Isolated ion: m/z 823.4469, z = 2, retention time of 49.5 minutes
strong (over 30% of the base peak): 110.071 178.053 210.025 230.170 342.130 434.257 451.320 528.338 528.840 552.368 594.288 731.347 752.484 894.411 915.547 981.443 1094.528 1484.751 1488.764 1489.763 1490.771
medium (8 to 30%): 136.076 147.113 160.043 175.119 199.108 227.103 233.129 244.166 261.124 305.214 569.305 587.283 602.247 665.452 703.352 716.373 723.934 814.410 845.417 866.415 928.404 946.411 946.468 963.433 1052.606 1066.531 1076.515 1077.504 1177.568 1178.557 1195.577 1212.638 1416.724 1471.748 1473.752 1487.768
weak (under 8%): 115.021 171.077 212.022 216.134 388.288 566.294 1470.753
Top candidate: (tmtpro)-EC(cam)HYSITK(tmtpro)
Posterior probability: 99%
Competing matches: none
Modifications: a TMTpro tag on the N-terminus, carbamidomethylation on C2 and a TMTpro tag on K8
Molecular formula: C60[13C]14H118N14[15N]4O21S
Calculated mass: 1644.8791 Da
Mass error: +0.1 ppm
Observed mass: 1644.879 Da
Order not shown by the fragments: none
Ion assignments:
110.071 → H immonium
136.076 → Y immonium
305.214 → intact tag
434.257 → b1+
451.320 → y1+
552.368 → y2+
566.294 → a2+
594.288 → b2+
665.452 → y3+
703.352 → a3+
731.347 → b3+
752.484 → y4+
866.415 → a4+
894.411 → b4+
915.547 → y5+
963.433 → b5-H2O+
981.443 → b5+
1052.606 → y6+
1066.531 → a6+
1076.515 → b6-H2O+
1094.528 → b6+
1177.568 → b7-H2O+
1195.577 → b7+
1212.638 → y7+

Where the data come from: Organisms in this study: Acyrthosiphon pisum and Mus musculus. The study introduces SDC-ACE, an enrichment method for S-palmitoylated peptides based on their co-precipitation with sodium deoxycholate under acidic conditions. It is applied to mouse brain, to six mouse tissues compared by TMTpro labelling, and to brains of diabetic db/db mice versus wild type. Protein digestion was performed with trypsin. Fragmentation by HCD.